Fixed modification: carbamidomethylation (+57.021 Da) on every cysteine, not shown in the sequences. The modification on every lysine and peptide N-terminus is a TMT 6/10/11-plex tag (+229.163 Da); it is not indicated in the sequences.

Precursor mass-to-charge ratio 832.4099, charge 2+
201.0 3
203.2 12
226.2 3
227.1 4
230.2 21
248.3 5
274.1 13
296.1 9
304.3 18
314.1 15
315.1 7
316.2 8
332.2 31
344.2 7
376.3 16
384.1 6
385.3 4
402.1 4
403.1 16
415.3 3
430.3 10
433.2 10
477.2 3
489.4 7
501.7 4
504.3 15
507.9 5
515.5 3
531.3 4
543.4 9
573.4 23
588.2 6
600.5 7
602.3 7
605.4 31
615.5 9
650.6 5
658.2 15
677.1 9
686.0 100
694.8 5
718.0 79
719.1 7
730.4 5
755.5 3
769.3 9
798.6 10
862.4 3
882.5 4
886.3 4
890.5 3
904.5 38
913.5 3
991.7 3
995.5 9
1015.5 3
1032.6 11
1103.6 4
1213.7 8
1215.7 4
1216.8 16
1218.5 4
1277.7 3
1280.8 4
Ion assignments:
376.3	y4
489.4	y5
588.2	y6
904.5	b6
314.1	y7-18^2+
886.3	b6-18
Hits:
  CLSPGCDGVLGSGR	0.65
Precursor neutral mass: 1662.805 Da

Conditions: Species sampled: Mus musculus. Proteolysis was carried out with trypsin. The instrument was Orbitrap Eclipse. Fragment tolerance: 0.5 m/z.